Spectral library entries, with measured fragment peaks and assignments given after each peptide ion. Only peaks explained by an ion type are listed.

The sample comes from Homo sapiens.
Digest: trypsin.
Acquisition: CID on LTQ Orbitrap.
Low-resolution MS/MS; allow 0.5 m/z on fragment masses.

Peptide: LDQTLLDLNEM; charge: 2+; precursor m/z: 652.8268
393.2 12 y3
571.2 7 b5
621.2 100 y5
622.4 13 y5 13C
666.4 13 b6-H2O
684.3 97 b6
734.3 26 y6
1026.5 6 b9
1155.6 6 b10
Chance of being right: 99%

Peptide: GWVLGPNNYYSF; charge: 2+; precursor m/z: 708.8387
216.0 7 a2
244.3 15 b2
343.0 13 b3
428.3 5 a4
456.2 32 b4
513.3 5 b5
706.4 6 b7-H2O
944.4 7 y8-NH3
961.2 100 y8
1001.4 10 b9
1074.6 41 y9
1075.6 11 y9 13C
1234.5 8 b11-NH3
Chance of being right: 98%

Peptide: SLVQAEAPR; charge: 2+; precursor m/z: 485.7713
173.1 12 a2
201.1 22 b2
272.2 20 y2 or a3
343.3 42 y3
385.8 67 y7^2
472.4 44 y4
476.9 100 precursor-H2O^2
499.3 15 b5
543.3 24 y5
544.4 7 y5 13C
610.3 13 b6-H2O
628.3 22 b6
671.5 48 y6
672.5 7 y6 13C
699.3 19 b7
770.4 21 y7
771.6 13 y7 13C
Chance of being right: 99%